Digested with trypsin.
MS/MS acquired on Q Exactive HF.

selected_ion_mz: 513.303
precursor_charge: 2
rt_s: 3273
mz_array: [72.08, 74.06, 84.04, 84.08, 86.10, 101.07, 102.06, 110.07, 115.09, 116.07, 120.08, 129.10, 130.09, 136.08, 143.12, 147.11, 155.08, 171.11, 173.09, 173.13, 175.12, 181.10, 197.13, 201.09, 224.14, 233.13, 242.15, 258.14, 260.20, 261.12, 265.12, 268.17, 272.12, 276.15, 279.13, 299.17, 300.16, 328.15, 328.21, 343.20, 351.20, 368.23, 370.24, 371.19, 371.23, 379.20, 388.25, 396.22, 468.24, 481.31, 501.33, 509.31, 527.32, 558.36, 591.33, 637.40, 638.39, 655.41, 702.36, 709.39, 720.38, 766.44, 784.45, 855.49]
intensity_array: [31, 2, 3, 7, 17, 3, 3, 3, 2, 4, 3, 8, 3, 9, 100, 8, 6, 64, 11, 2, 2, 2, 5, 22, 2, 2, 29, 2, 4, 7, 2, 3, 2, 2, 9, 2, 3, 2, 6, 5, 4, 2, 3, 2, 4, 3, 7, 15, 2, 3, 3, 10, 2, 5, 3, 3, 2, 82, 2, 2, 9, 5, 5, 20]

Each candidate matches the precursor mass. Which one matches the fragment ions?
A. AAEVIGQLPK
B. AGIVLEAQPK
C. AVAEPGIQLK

The answer is AVAEPGIQLK, option C. The b and y ions that match come to 5 for A, 4 for B and 12 for C.

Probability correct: 99%
Matched peaks:
y1	147.11
y2	260.20
y3	388.25
y4	501.33
y5	558.36
y6	655.41
y6^2	328.21
y7	784.45
y8	855.49
b2	171.11
b3	242.15
b5	468.24
y1-18	129.10
y1-17	130.09
y3-18	370.24
y3-17	371.23
y7-18	766.44
b3-18	224.14
a2	143.12
int PG	155.08
int AE-28	173.09
int AE	201.09
int PGI	268.17
int GIQ	299.17
int VAE	300.16
int PGIQ	396.22
int PGIQL	509.31
imm(V)	72.08
imm(E-18)	84.04
imm(K-17)	84.08
imm(L/I)	86.10
imm(Q)	101.07
imm(E)	102.06